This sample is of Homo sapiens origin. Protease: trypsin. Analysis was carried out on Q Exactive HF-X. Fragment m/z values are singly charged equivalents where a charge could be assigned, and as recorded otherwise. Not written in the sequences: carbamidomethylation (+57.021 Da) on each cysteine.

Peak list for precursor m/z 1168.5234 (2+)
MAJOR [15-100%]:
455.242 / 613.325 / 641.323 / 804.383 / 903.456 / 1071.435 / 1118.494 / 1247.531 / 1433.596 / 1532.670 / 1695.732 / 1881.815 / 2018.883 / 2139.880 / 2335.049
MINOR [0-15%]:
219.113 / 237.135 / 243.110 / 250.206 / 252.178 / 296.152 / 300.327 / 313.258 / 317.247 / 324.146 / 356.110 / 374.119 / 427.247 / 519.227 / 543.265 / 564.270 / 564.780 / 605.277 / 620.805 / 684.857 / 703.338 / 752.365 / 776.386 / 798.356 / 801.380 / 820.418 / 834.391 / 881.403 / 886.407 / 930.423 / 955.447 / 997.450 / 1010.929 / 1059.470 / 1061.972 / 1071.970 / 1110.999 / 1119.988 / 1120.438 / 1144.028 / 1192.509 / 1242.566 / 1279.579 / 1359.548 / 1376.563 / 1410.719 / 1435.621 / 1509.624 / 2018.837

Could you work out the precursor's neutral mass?
M = (m/z − 1.00728) × 2 = 2335.032 Da.

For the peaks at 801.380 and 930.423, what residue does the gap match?
Between the peaks lies a gap of 129.043, matching glutamate (E), for which the residue mass is 129.043.

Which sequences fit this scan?
#1 AFVHWYVGEGMEEGEFSEAR[Label:13C(6)] (0.99)

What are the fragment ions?
1695.732 y15, 1881.815 y16, 1532.670 y14, 1433.596 y13, 455.242 b4, 1247.531 y11, 641.323 b5, 804.383 b6, 2018.883 y17, 903.456 b7, 613.325 a5, 1059.470 y9, 324.146 int(HW), 427.247 a4, 801.380 y7, 1376.563 y12, 252.178 y2, 930.423 y8, 776.386 a6, 237.135 int(VH), 296.152 int(HW-28), 1359.548 y12-17, 219.113 b2

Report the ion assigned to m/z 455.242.
The signal at m/z 455.242 is annotated b4: the first 4 residues (AFVH), charge 1+.